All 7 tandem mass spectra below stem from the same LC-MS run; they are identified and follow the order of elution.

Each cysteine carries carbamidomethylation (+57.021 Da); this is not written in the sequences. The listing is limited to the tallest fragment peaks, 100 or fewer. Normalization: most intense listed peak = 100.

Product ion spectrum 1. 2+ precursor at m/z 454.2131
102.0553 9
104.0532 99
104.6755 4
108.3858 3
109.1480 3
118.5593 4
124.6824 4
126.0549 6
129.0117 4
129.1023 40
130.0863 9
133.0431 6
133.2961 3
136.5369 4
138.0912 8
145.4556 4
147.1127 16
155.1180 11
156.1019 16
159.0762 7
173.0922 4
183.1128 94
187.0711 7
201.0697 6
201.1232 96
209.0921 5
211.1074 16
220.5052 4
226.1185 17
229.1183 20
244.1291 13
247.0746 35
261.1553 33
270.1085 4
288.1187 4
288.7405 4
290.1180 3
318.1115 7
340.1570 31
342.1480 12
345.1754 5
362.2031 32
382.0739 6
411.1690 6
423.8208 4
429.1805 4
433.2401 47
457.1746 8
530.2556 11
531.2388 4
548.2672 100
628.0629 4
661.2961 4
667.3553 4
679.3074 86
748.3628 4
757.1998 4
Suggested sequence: EVMDATNK, 0.99
Matched intensity: 75%
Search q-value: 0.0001
Identified fragments: 147.1127: y1, 261.1553: y2, 362.2031: y3, 433.2401: y4, 548.2672: y5, 679.3074: y6, 340.1570: y6²⁺, 229.1183: b2, 129.1023: y1-H2O, 130.0863: y1-NH3, 244.1291: y2-NH3, 345.1754: y3-NH3, 530.2556: y5-H2O, 531.2388: y5-NH3, 661.2961: y6-H2O, 211.1074: b2-H2O, 342.1480: b3-H2O, 457.1746: b4-H2O, 102.0553: a1, 201.1232: a2, 159.0762: internal-DA-CO, 173.0922: internal-AT, 187.0711: internal-DA, 247.0746: internal-MD, 270.1085: internal-DAT-H2O, 288.1187: internal-DAT, 318.1115: internal-MDA, 104.0532: imm M

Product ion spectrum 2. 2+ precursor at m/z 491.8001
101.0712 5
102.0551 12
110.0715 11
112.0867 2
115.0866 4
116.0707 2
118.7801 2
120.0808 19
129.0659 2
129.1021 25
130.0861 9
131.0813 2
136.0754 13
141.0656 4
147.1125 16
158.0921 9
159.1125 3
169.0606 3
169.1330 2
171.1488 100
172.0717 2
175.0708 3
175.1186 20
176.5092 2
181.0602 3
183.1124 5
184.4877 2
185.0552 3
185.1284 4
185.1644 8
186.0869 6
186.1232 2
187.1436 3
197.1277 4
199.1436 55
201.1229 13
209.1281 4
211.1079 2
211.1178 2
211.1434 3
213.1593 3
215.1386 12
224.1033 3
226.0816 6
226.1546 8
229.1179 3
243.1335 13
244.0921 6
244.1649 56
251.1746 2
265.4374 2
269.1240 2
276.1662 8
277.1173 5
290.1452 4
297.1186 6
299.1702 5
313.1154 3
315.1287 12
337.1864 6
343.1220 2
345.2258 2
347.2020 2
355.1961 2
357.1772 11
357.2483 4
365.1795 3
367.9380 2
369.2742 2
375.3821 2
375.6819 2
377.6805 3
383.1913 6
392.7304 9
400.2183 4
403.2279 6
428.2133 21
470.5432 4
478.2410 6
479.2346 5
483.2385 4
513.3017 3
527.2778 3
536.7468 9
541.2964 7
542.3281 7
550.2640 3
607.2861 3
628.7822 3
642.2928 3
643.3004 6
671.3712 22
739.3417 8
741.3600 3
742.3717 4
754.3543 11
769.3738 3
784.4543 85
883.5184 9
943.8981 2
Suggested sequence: VVIENALPK, 0.99
Matched intensity: 63%
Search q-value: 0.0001
Species: Brugia malayi
Identified fragments: 147.1125: y1, 244.1649: y2, 357.2483: y3, 542.3281: y5, 671.3712: y6, 784.4543: y7, 392.7304: y7²⁺, 883.5184: y8, 199.1436: b2, 129.1021: y1-H2O, 130.0861: y1-NH3, 226.1546: y2-H2O, 171.1488: a2, 158.0921: internal-NA-CO, 185.1284: internal-AL, 185.1644: internal-VI-CO, 186.0869: internal-NA, 211.1434: internal-LP, 213.1593: internal-VI, 215.1386: internal-IE-CO, 226.0816: internal-EN-H2O, 243.1335: internal-IE, 244.0921: internal-EN, 297.1186: internal-ENA-H2O, 299.1702: internal-NAL, 315.1287: internal-ENA, 357.1772: internal-IEN, 428.2133: internal-IENA, 102.0551: imm E

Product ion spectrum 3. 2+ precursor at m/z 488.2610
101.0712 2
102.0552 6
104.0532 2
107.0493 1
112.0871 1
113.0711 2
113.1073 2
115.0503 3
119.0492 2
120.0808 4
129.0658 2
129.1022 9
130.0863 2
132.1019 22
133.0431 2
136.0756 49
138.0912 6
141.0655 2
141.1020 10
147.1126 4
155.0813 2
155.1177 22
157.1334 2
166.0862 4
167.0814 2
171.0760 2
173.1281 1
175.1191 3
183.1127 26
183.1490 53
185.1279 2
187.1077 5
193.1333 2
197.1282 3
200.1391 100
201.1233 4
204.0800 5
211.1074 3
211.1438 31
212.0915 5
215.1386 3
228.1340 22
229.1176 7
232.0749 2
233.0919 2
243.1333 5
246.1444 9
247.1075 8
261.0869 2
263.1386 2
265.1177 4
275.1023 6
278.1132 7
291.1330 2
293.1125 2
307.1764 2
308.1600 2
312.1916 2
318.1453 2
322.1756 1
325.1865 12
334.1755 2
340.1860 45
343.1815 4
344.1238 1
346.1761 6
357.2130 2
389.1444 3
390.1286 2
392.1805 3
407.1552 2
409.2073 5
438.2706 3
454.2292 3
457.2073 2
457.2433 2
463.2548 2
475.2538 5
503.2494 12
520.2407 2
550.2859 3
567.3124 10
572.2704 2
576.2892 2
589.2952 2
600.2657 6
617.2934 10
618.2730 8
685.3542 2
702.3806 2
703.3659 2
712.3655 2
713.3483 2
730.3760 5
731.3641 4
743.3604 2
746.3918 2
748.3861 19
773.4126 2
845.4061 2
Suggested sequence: NLPIEYNL, 0.99
Matched intensity: 68%
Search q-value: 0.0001
Identified fragments: 132.1019: y1, 246.1444: y2, 409.2073: y3, 748.3861: y6, 228.1340: b2, 325.1865: b3, 438.2706: b4, 567.3124: b5, 730.3760: b6, 229.1176: y2-NH3, 392.1805: y3-NH3, 520.2407: y4-H2O, 731.3641: y6-NH3, 211.1074: b2-NH3, 307.1764: b3-H2O, 308.1600: b3-NH3, 550.2859: b5-NH3, 712.3655: b6-H2O, 713.3483: b6-NH3, 200.1391: a2, 702.3806: a6, 183.1490: internal-LP-CO, 211.1438: internal-LP, 215.1386: internal-IE-CO, 243.1333: internal-IE, 265.1177: internal-EY-CO, 275.1023: internal-EY-H2O, 278.1132: internal-YN, 293.1125: internal-EY, 322.1756: internal-PIE-H2O, 340.1860: internal-PIE, 389.1444: internal-EYN-H2O, 407.1552: internal-EYN, 503.2494: internal-PIEY, 617.2934: internal-PIEYN, 102.0552: imm E, 136.0756: imm Y

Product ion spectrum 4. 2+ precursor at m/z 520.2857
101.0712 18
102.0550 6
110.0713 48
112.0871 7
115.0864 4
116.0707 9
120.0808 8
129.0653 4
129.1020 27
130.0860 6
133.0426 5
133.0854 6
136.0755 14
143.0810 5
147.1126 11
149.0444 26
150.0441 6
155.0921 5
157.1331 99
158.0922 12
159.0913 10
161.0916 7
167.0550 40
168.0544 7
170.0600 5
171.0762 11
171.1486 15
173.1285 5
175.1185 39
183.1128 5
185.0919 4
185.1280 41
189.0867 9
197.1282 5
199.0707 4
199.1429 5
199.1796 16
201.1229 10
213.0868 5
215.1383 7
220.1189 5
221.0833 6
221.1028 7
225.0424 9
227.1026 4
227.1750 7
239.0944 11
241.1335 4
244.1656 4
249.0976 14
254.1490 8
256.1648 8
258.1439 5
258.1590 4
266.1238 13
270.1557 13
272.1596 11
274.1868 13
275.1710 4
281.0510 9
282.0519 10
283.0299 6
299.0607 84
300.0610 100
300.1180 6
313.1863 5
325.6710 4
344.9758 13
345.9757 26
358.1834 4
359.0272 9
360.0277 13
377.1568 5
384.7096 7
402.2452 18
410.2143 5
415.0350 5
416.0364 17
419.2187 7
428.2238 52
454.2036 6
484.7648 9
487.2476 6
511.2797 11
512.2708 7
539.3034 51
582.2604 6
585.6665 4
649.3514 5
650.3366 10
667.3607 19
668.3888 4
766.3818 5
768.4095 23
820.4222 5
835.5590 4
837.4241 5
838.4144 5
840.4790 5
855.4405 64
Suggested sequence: ALSTQHQVR, 0.99
Matched intensity: 48%
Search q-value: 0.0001
Species: Brugia malayi
Identified fragments: 175.1185: y1, 274.1868: y2, 402.2452: y3, 539.3034: y4, 270.1557: y4²⁺, 667.3607: y5, 768.4095: y6, 384.7096: y6²⁺, 855.4405: y7, 428.2238: y7²⁺, 484.7648: y8²⁺, 185.1280: b2, 272.1596: b3, 766.3818: b7, 158.0922: y1-NH3, 650.3366: y5-NH3, 325.6710: y5-NH3²⁺, 837.4241: y7-H2O, 838.4144: y7-NH3, 419.2187: y7-H2O²⁺, 254.1490: b3-H2O, 157.1331: a2, 244.1656: a3, 511.2797: p-H2O²⁺, 161.0916: internal-ST-CO, 171.0762: internal-ST-H2O, 173.1285: internal-LS-CO, 183.1128: internal-LS-H2O, 189.0867: internal-ST, 201.1229: internal-LS, 266.1238: internal-QH, 454.2036: internal-STQH, 101.0712: imm Q, 110.0713: imm H, 112.0871: imm R-NH3

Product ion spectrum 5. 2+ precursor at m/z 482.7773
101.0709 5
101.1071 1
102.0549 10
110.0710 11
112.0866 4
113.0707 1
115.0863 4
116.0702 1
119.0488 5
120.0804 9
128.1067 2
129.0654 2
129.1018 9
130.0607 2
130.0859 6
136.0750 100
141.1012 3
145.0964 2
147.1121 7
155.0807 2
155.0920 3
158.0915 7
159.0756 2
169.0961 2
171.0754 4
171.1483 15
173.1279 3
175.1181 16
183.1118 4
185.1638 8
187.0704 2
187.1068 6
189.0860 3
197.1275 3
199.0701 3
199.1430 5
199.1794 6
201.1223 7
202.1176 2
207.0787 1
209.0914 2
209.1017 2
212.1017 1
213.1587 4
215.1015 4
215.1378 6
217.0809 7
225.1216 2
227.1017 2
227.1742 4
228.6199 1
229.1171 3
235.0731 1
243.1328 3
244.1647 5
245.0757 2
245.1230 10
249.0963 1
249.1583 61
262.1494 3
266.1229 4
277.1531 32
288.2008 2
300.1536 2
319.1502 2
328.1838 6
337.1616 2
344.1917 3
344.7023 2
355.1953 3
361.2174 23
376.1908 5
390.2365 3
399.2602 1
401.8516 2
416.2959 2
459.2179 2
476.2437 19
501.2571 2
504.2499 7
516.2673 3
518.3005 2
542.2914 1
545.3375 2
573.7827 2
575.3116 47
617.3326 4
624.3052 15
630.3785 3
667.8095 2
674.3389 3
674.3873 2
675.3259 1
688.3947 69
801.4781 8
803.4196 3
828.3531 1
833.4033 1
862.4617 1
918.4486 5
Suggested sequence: YLIVDVSR, 0.99
Matched intensity: 63%
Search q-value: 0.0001
Species: Brugia malayi
Identified fragments: 175.1181: y1, 262.1494: y2, 361.2174: y3, 476.2437: y4, 575.3116: y5, 688.3947: y6, 344.7023: y6²⁺, 801.4781: y7, 277.1531: b2, 390.2365: b3, 158.0915: y1-NH3, 245.1230: y2-NH3, 344.1917: y3-NH3, 459.2179: y4-NH3, 249.1583: a2, 169.0961: internal-VS-H2O, 185.1638: internal-IV-CO, 187.1068: internal-VS, 199.1794: internal-LI-CO, 213.1587: internal-IV, 215.1015: internal-VD, 227.1742: internal-LI, 328.1838: internal-IVD, 112.0866: imm R-NH3, 136.0750: imm Y

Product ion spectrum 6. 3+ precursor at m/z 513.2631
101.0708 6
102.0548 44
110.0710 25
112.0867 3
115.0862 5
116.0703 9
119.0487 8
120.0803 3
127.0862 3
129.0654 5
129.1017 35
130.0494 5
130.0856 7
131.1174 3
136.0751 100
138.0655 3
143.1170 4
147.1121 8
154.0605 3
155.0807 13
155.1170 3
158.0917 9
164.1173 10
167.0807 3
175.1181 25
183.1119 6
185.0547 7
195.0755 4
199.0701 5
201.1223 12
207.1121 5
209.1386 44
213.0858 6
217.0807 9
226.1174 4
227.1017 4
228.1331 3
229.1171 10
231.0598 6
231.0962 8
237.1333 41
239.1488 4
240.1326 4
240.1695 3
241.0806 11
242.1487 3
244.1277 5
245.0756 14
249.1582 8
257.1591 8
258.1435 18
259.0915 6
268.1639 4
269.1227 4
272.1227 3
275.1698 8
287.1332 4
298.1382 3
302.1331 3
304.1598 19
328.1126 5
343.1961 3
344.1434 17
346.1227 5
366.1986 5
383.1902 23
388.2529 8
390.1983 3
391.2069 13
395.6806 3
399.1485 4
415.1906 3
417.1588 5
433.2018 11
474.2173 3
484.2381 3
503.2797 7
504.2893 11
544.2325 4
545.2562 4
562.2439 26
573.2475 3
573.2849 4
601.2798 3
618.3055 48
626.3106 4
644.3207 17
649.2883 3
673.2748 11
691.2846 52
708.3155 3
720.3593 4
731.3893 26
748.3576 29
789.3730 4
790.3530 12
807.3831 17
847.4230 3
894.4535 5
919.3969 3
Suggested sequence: VKDTEAYIDDLQK, 0.99
Matched intensity: 41%
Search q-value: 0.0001
Species: Brugia malayi
Identified fragments: 147.1121: y1, 275.1698: y2, 388.2529: y3, 503.2797: y4, 618.3055: y5, 731.3893: y6, 366.1986: y6²⁺, 894.4535: y7, 343.1961: b3, 573.2849: b5, 644.3207: b6, 807.3831: b7, 129.1017: y1-H2O, 130.0856: y1-NH3, 257.1591: y2-H2O, 258.1435: y2-NH3, 601.2798: y5-NH3, 626.3106: b6-H2O, 789.3730: b7-H2O, 790.3530: b7-NH3, 395.6806: b7-NH3²⁺, 302.1331: internal-TEA, 328.1126: internal-DTE-H2O, 344.1434: internal-IDD, 346.1227: internal-DTE, 417.1588: internal-DTEA, 474.2173: internal-KDTE, 101.0708: imm Q, 102.0548: imm E, 136.0751: imm Y

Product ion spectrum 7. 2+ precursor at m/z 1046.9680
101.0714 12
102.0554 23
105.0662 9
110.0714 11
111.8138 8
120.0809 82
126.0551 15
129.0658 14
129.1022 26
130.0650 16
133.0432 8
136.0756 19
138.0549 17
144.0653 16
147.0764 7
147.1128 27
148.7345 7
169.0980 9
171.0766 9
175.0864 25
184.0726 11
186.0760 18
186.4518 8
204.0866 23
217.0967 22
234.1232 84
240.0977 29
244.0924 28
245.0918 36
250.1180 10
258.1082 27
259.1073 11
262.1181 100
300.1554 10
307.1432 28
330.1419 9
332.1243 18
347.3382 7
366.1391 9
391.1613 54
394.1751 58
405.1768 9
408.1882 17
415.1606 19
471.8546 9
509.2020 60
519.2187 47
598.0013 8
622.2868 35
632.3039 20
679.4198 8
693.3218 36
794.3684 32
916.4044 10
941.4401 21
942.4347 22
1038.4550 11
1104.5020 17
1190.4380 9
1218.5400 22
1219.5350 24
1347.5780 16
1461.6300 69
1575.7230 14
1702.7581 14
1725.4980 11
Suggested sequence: NFEQINENYFTALDSCK, 0.99
Matched intensity: 72%
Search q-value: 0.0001
Species: Brugia malayi
Identified fragments: 147.1128: y1, 307.1432: y2, 394.1751: y3, 509.2020: y4, 622.2868: y5, 693.3218: y6, 794.3684: y7, 941.4401: y8, 1104.5020: y9, 1218.5400: y10, 1347.5780: y11, 1461.6300: y12, 1702.7581: y14, 916.4044: y15²⁺, 262.1181: b2, 391.1613: b3, 519.2187: b4, 632.3039: b5, 129.1022: y1-H2O, 245.0918: b2-NH3, 234.1232: a2, 1038.4550: p-NH3²⁺, 240.0977: internal-EQ-H2O, 244.0924: internal-NE, 258.1082: internal-EQ, 300.1554: internal-ALD, 405.1768: internal-FEQ, 101.0714: imm Q, 102.0554: imm E, 120.0809: imm F, 133.0432: imm C(cam), 136.0756: imm Y, 1219.5350: y10 isotope

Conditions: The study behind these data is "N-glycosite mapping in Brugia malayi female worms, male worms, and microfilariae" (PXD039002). Source organism: Brugia malayi. Cleavage enzyme: trypsin. Instrument for these spectra: Q Exactive.